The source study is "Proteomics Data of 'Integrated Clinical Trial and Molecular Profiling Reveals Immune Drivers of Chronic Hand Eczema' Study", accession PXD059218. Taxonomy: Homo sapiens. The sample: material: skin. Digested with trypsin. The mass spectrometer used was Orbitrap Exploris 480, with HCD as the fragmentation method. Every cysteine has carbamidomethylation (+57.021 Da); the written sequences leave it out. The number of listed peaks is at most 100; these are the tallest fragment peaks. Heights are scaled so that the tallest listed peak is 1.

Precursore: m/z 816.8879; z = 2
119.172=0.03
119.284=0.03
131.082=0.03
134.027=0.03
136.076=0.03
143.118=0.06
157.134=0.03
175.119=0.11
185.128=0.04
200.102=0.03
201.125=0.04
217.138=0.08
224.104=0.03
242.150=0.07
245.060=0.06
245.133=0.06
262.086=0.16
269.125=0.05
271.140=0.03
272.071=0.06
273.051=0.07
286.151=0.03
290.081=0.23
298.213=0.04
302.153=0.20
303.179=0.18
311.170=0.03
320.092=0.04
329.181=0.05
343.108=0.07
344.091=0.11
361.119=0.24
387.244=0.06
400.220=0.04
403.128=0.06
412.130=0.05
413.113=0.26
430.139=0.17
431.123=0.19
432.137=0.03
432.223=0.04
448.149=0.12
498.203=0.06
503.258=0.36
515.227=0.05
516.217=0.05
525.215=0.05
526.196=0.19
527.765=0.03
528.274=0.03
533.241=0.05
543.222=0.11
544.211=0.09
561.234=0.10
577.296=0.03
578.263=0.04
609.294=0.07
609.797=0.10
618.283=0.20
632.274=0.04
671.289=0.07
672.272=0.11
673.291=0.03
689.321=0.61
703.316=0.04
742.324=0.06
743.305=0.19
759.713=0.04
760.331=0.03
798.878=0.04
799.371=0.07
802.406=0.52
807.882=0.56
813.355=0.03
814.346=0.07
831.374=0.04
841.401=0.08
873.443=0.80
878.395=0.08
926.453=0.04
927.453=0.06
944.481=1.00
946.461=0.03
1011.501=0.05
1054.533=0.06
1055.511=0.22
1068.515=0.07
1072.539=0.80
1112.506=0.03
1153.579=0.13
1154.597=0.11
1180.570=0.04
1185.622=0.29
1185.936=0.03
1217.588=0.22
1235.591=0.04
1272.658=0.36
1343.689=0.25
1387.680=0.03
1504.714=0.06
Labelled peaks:
175.12: y1
303.18: y2
432.22: y3
503.26: y4
618.28: y5
689.32: y6
802.41: y7
873.44: y8
944.48: y9
1072.54: y10
1185.62: y11
1272.66: y12
1343.69: y13
290.08: b2
361.12: b3
448.15: b4
561.23: b5
760.33: b7
831.37: b8
286.15: y2-NH3
927.45: y9-NH3
1054.53: y10-H2O
1055.51: y10-NH3
527.77: y10-H2O++
272.07: b2-H2O
273.05: b2-NH3
343.11: b3-H2O
344.09: b3-NH3
430.14: b4-H2O
431.12: b4-NH3
543.22: b5-H2O
544.21: b5-NH3
671.29: b6-H2O
672.27: b6-NH3
742.32: b7-H2O
743.31: b7-NH3
813.36: b8-H2O
814.35: b8-NH3
1112.51: b11-H2O
262.09: a2
533.24: a5
807.88: p-H2O++
157.13: int AI-CO
185.13: int AI
200.10: int QA
201.13: int SL
242.15: int LQ
271.14: int QAA
311.17: int SLQ-H2O
329.18: int SLQ
400.22: int ASLQ
Best match: Q(+0.98)CASLQAAIADAEQR [0.99]
Modifications: deamidation on Q1
Share of listed intensity explained: 75%
Bond coverage: 13 of 14
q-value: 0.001
Source protein: Keratin, type II cytoskeletal 6C (KRT6C, P48668)
Protein positions: 401-415
Organism: Homo sapiens